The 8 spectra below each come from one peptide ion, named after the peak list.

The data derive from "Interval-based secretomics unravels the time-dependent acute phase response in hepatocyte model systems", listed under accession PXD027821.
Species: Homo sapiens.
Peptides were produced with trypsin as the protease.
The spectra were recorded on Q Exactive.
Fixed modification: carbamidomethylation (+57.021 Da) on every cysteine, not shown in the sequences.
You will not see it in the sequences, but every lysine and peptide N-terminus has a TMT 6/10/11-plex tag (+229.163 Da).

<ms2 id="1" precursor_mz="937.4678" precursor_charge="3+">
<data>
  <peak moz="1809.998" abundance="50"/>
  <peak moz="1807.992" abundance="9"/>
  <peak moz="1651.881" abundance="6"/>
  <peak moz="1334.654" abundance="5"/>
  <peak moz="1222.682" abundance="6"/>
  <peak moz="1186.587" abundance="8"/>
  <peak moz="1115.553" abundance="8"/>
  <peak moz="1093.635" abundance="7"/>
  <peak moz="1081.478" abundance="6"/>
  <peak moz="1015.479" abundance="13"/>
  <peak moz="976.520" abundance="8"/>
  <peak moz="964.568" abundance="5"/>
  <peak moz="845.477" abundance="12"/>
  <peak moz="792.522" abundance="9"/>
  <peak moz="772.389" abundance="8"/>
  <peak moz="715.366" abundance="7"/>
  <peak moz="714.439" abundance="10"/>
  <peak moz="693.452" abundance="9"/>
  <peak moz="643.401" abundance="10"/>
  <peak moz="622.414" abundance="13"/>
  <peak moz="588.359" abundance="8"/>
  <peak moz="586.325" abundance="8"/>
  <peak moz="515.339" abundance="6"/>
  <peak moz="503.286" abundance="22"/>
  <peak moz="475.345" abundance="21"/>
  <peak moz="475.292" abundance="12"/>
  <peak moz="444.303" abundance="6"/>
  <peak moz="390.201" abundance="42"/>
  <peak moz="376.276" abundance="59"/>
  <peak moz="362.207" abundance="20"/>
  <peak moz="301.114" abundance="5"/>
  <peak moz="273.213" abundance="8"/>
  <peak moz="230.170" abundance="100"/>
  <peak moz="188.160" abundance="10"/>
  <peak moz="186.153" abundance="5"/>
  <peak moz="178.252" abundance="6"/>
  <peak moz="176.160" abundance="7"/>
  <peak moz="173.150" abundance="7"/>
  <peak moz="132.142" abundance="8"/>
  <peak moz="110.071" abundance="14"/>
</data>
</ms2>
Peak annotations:
y1 +K 376.28
y3 +PD 588.36
b2 +TL 444.30
b3 +A 515.34
b4 +Q 643.40
b5 +A 714.44
b6 +M 845.48
b7 +M 976.52
immonium H 110.07
cleaved tag 230.17
Putative IDs:
* TLAQAMMYTQHPEQYEAPDK: 90%
Backbone bonds with an ion: 8 of 19

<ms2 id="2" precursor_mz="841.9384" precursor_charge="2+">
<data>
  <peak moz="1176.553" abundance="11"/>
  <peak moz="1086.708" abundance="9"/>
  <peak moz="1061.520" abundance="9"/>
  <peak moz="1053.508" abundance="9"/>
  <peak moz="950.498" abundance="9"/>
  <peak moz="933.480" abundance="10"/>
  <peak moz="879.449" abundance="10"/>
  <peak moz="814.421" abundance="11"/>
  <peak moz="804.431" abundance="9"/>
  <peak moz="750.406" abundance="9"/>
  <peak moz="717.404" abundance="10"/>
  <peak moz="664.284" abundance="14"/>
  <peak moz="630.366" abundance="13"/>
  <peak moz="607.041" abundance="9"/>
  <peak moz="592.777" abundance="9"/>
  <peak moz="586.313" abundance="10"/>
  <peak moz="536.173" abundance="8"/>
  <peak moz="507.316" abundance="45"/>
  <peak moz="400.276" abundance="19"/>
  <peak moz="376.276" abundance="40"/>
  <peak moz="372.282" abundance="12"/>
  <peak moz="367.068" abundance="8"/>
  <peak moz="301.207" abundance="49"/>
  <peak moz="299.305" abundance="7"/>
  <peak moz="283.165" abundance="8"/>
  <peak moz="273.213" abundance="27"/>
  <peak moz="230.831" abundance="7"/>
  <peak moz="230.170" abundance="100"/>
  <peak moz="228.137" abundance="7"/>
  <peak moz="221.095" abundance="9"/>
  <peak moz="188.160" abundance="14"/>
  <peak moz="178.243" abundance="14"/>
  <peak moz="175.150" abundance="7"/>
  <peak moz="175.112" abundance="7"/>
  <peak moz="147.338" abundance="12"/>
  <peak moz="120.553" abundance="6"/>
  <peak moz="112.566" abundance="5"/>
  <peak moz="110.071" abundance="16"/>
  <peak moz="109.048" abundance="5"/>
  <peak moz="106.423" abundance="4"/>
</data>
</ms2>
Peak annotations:
y1 +K 376.28
y2 +M 507.32
y4 +QD 750.41
y5 +E 879.45
y7 +SS 1053.51
b1 +A 301.21
b2 +V 400.28
b4 +TE 630.37
b5 +S 717.40
b6 +S 804.43
b7 +E 933.48
b9 +QD 1176.55
a1 273.21
a2 372.28
cleaved tag 230.17
Putative IDs:
* AVTESSEQDMK: 99%
Backbone bonds with an ion: 8 of 10

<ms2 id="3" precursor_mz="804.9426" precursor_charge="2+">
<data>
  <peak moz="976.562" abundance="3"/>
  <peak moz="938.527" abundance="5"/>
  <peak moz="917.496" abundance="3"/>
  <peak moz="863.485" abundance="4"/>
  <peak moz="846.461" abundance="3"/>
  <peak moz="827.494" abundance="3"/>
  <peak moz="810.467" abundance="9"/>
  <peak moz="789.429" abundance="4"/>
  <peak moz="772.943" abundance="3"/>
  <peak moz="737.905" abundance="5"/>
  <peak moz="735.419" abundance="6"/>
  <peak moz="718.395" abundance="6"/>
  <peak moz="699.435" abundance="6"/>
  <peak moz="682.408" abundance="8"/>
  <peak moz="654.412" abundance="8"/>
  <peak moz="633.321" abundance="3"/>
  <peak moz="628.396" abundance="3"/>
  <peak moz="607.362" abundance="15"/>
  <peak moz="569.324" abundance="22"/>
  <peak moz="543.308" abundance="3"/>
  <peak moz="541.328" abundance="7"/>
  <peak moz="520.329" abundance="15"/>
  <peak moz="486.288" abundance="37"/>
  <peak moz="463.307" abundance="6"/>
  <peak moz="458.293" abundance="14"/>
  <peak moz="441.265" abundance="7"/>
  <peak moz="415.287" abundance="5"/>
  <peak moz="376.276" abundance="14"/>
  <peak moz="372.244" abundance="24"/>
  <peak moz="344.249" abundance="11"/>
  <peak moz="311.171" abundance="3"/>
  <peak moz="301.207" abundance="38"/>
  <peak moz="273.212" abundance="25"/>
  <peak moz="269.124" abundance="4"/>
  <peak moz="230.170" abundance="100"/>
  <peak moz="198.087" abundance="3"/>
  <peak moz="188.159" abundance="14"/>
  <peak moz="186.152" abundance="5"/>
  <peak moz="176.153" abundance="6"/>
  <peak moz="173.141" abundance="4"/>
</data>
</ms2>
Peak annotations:
y1 +K 376.28
y2 +S 463.31
y3 +G 520.33
y4 +S 607.36
y5 +Q 735.42
y6 +Q 863.49
y7 +L 976.56
b1 +A 301.21
b2 +A 372.24
b3 +N 486.29
b4 +M[+15.9949] 633.32
y5-NH3 718.40
b4-CH4SO 569.32
b5-CH4SO 682.41
b6-CH4SO 810.47
b7-CH4SO 938.53
a1 273.21
a2 344.25
a3 458.29
precursor-CH4SO++ 772.94
cleaved tag 230.17
Putative IDs:
* AANM[+15.9949]LQQSGSK: 99%
Backbone bonds with an ion: 10 of 10

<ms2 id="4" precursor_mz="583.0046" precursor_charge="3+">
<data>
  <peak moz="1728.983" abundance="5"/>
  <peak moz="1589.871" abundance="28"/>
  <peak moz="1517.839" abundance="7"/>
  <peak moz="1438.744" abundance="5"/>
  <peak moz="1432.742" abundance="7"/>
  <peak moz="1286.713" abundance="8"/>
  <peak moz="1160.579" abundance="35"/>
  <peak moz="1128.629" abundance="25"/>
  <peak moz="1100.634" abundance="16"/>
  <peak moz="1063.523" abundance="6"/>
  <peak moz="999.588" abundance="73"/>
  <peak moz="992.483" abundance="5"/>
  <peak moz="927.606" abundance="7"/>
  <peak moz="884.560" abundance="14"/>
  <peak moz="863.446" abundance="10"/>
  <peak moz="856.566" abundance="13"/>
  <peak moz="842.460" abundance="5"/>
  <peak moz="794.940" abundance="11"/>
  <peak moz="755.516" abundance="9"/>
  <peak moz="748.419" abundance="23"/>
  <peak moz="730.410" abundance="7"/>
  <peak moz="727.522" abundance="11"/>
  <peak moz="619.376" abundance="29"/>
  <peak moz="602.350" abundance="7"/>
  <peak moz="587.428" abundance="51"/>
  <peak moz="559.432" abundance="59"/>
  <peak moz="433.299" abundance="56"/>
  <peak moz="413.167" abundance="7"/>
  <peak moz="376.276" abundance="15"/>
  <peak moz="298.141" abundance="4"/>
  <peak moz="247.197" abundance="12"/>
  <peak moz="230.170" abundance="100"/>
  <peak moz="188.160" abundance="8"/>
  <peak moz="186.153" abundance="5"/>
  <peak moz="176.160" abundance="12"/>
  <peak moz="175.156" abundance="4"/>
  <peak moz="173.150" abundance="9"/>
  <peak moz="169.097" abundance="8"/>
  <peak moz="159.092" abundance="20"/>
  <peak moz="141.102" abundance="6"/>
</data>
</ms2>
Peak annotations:
y1 +K 376.28
y2 +G 433.30
y3 +W 619.38
y4 +E 748.42
y5 +D 863.45
y6 +E 992.48
y7 +A 1063.52
y8 +P 1160.58
b1 +K 587.43
b3 +PA 755.52
b4 +E 884.56
b5 +D 999.59
b6 +E 1128.63
y3-NH3 602.35
y4-H2O 730.41
a1 559.43
a3 727.52
a4 856.57
a6 1100.63
internal PA-CO 141.10
internal PA 169.10
internal PAE 298.14
internal PAED 413.17
immonium W 159.09
cleaved tag 230.17
Putative IDs:
* KPAEDEWGK: 99%
Backbone bonds with an ion: 8 of 8

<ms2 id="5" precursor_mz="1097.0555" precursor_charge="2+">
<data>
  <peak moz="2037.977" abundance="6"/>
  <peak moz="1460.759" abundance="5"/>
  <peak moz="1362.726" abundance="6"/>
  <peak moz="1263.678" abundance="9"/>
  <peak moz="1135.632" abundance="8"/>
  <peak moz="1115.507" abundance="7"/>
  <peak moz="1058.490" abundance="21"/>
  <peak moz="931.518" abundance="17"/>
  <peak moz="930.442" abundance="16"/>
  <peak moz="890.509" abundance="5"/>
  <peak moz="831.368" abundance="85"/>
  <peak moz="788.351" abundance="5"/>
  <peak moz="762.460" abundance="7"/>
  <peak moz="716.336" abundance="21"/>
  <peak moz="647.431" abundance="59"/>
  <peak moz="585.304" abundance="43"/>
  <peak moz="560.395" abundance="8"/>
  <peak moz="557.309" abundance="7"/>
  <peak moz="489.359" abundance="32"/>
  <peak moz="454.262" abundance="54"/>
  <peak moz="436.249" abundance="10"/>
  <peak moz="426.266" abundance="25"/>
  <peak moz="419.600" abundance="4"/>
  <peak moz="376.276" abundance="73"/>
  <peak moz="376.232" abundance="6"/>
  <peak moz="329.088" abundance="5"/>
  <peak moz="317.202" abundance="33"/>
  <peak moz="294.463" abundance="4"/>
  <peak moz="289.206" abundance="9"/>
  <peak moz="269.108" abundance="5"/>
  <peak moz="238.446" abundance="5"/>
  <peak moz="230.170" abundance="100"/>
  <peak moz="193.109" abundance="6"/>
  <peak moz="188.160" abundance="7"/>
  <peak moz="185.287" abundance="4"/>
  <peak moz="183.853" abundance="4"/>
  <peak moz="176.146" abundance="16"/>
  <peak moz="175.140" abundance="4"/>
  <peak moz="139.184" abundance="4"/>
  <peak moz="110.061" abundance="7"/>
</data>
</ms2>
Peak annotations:
y1 +K 376.28
y2 +I 489.36
y3 +A 560.40
y4 +S 647.43
y5 +D 762.46
y6 +Q 890.51
y9 +GST 1135.63
y10 +Q 1263.68
y11 +V 1362.73
b1 +S 317.20
b2 +H 454.26
b3 +M 585.30
b4 +M 716.34
b5 +D 831.37
b6 +V 930.44
b7 +Q 1058.49
b8 +G 1115.51
y12-NH3 1460.76
b2-H2O 436.25
a1 289.21
a2 426.27
a3 557.31
internal HM 269.11
cleaved tag 230.17
Putative IDs:
* SHMMDVQGSTQDSAIK: 99%
Backbone bonds with an ion: 14 of 15

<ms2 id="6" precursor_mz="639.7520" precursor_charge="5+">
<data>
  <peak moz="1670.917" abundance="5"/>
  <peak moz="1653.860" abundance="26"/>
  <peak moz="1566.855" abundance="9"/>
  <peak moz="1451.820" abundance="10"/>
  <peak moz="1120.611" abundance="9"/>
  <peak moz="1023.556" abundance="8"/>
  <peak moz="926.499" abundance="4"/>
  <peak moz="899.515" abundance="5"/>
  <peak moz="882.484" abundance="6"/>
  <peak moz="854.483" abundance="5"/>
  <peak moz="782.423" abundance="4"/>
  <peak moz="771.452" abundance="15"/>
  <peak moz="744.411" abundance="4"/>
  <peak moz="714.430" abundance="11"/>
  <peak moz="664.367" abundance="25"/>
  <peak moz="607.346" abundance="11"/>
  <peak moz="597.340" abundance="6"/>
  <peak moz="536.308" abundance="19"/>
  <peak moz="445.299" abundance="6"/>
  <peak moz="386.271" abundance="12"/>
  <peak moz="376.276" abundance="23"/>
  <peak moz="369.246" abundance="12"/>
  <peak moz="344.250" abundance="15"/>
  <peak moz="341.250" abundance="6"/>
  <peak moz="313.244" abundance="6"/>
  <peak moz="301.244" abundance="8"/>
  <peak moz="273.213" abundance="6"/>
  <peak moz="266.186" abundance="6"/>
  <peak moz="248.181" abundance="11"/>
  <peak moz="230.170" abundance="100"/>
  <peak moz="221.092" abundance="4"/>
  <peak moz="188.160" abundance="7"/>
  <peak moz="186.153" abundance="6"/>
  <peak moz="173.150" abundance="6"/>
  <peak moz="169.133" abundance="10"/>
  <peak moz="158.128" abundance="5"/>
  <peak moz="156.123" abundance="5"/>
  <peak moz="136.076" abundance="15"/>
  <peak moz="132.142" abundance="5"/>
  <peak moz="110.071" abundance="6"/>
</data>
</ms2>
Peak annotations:
y1 +K 376.28
y2 +C 536.31
y3 +A 607.35
y4 +G 664.37
y6 +VY 926.50
y7 +P 1023.56
y8 +P 1120.61
b1 +R 386.27
b3-NH3 597.34
b5-NH3 782.42
b6-CH4SO 882.48
b9-CH4SO 1451.82
b10-CH4SO 1566.86
immonium Y 136.08
cleaved tag 230.17
Putative IDs:
* RPMGQM[+15.9949]KPDDSKPPVYGACK: 85%
* RPM[+15.9949]GQMKPDDSKPPVYGACK: 5%
Backbone bonds with an ion: 8 of 19

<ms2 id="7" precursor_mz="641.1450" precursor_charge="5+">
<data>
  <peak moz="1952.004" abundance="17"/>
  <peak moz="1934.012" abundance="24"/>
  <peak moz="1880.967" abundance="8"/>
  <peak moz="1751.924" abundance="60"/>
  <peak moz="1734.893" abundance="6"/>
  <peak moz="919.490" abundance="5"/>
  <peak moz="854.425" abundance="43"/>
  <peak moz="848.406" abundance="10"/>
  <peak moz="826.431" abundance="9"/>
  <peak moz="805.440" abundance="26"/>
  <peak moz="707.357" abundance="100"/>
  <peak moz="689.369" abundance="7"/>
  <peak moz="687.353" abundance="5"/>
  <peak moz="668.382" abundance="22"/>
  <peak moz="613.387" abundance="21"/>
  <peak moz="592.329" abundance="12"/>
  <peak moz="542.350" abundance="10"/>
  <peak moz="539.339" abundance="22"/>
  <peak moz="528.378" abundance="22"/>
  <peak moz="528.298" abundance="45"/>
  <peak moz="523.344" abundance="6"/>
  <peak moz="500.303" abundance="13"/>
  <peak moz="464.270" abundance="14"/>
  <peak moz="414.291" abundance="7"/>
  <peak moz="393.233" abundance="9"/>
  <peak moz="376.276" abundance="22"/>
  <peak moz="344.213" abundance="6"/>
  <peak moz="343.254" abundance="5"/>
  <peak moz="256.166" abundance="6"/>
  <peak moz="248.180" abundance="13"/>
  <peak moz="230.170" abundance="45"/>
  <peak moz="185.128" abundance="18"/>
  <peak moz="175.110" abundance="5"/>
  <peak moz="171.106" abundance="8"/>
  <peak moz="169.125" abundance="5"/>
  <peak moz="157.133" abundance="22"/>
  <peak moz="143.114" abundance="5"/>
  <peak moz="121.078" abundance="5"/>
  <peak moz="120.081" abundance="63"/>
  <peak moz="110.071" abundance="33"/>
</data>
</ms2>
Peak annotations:
y1 +K 376.28
y2 +Y 539.34
y3 +E 668.38
y4 +H 805.44
y12 1751.92
y13 +E 1880.97
y14 +A 1952.00
b1 +Y 393.23
b2 +A 464.27
b3 +Q 592.33
b4 +D 707.36
b5 +F 854.43
y12-NH3 1734.89
a5 826.43
internal AI-CO 157.13
internal AI 185.13
internal AIA 256.17
immonium H 110.07
immonium F 120.08
cleaved tag 230.17
Putative IDs:
* YAQDFLVAIAEPVCRPTHVHEYK: 99%
Backbone bonds with an ion: 12 of 22

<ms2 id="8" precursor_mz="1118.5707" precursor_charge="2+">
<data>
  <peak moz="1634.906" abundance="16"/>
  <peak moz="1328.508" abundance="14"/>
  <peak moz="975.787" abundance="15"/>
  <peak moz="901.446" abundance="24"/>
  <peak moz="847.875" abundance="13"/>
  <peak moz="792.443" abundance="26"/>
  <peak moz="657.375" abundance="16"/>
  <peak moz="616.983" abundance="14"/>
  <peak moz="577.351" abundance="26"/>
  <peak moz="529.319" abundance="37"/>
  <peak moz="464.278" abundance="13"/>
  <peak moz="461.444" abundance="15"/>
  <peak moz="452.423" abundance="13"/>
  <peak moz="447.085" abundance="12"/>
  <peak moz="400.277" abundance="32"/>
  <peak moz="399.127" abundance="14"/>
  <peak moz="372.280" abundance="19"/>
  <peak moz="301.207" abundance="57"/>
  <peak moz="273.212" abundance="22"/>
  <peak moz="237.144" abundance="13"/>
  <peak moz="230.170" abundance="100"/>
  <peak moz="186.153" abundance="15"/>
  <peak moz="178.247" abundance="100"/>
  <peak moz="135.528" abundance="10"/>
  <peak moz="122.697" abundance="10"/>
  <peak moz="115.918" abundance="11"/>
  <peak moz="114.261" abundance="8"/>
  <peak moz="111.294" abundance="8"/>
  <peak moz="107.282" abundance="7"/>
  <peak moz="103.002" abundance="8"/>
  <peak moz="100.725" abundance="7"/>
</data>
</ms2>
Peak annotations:
y4 577.35
y6 +SQ 792.44
b1 +A 301.21
b2 +V 400.28
b3 +E 529.32
b4 +Q 657.38
b6 +ED 901.45
a1 273.21
a2 372.28
cleaved tag 230.17
Putative IDs:
* AVEQEDELSDVSQGGSK: 90%
Backbone bonds with an ion: 7 of 16